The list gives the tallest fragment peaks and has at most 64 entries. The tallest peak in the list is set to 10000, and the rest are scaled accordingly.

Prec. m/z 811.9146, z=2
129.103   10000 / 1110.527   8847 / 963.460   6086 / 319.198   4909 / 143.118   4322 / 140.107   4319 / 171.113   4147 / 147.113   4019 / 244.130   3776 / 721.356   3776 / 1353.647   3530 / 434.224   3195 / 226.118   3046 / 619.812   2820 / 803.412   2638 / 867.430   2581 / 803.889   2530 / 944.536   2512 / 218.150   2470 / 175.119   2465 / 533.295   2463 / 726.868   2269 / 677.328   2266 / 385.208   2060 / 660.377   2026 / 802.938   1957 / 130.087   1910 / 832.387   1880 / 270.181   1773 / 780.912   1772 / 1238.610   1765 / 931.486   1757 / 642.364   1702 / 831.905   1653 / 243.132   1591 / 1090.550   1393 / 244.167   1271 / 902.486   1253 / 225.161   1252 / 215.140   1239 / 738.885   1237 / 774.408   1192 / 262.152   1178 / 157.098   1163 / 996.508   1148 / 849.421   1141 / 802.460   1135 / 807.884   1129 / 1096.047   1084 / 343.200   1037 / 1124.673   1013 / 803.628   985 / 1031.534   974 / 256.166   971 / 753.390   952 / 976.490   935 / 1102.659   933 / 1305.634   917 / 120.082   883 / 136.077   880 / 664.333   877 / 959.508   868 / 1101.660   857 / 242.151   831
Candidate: GLVDKFNQGMVDTAK (confidence 0.99)
Calculated monoisotopic mass: 1621.8134 Da
Share of listed intensity explained: 66%
Bonds covered: 13 of 14
Protein: Protein disulfide isomerase CRELD2 (CRELD2, Q6UXH1)
Precursor neutral mass: 1621.815 Da
Residues the ladder does not order: G1-L2
Interpreted peaks: 147.113 y1, 218.150 y2, 319.198 y3, 434.224 y4, 533.295 y5, 664.333 y6, 721.356 y7, 849.421 y8, 963.460 y9, 1110.527 y10, 1238.610 y11, 619.812 y11++, 1353.647 y12, 677.328 y12++, 726.868 y13++, 171.113 b2, 270.181 b3, 385.208 b4, 660.377 b6, 774.408 b7, 902.486 b8, 959.508 b9, 1090.550 b10, 129.103 y1-H2O, 130.087 y1-NH3, 832.387 y8-NH3, 642.364 b6-H2O, 143.118 a2, 803.412 parent-NH3++, 244.130 int DK, 343.200 int VDK, 120.082 immonium F

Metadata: Origin (species): Homo sapiens. Total extracts run on SDS-PAGE; histone and SNAP-H3.3 bands excised, propionylated, trypsin digested, C8 StageTip cleaned; C18 nanoLC 50-min gradient, Q Exactive HF DDA top10. Digestion of the proteins employed trypsin. Setup: Q Exactive HF, HCD.